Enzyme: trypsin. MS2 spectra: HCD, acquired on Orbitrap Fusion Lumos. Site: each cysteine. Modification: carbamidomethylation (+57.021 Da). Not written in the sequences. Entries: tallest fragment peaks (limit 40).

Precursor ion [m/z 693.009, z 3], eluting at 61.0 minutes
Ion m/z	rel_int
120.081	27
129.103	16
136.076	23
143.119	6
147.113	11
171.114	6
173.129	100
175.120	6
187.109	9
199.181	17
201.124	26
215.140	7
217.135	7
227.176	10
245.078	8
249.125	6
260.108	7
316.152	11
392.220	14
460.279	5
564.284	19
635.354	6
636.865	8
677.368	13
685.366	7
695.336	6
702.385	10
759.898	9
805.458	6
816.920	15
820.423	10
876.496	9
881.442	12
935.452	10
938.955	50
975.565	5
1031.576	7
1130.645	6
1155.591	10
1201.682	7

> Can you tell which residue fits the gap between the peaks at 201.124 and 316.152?
The gap equals 115.028 and corresponds to aspartate (D), which has a residue mass of 115.027.

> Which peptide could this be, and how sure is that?
SLDENDMAAVQSKLDALEK (confidence 0.99)

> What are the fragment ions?
y1-H2O: 129.103
int. AV-CO: 143.119
y1: 147.113
int. AV: 171.114
a2: 173.129
b2: 201.124
int. DE: 245.078
b3: 316.152
y4: 460.279
y12²⁺: 636.865
y13²⁺: 702.385
y14²⁺: 759.898
y15²⁺: 816.920
y16²⁺: 881.442
y17²⁺: 938.955
y9: 1031.576
y10: 1130.645
y11: 1201.682

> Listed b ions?
b2 and b3.